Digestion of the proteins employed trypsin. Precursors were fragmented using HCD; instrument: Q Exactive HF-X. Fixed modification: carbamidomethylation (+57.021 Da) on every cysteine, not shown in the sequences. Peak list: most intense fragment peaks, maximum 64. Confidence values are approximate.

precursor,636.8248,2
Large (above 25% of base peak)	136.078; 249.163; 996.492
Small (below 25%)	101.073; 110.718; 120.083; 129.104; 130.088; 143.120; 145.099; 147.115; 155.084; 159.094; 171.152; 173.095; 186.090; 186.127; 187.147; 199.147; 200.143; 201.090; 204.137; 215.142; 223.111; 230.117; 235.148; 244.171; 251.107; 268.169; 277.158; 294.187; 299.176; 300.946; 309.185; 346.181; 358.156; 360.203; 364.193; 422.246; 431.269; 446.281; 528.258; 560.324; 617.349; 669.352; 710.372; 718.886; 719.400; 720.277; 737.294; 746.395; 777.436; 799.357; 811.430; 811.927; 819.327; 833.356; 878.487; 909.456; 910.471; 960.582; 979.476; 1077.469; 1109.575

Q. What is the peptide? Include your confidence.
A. YISYEGNWIK (confidence 99%)

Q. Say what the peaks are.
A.
| m/z | ion |
|---|---|
| 129.104 | y1-18 |
| 130.088 | y1-17 |
| 136.078 | imm Y |
| 147.115 | y1 |
| 159.094 | imm W |
| 223.111 | int(SY-28) |
| 249.163 | a2 |
| 251.107 | int(SY) |
| 277.158 | b2 |
| 346.181 | b3-18 |
| 358.156 | int(GNW) |
| 364.193 | b3 |
| 446.281 | y3 |
| 560.324 | y4 |
| 617.349 | y5 |
| 746.395 | y6 |
| 909.456 | y7 |
| 979.476 | y8-17 |
| 996.492 | y8 |
| 1109.575 | y9 |

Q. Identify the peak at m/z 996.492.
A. m/z 996.492 is labelled y8, which refers to the last 8 residues (SYEGNWIK), charge 1+.

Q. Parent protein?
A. D-alanine--D-alanine ligase (ddl, A0A1D2KKK7, Brochothrix thermosphacta), residues 41 to 50.

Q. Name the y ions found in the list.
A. y1, y3, y4, y5, y6, y7, y8 and y9.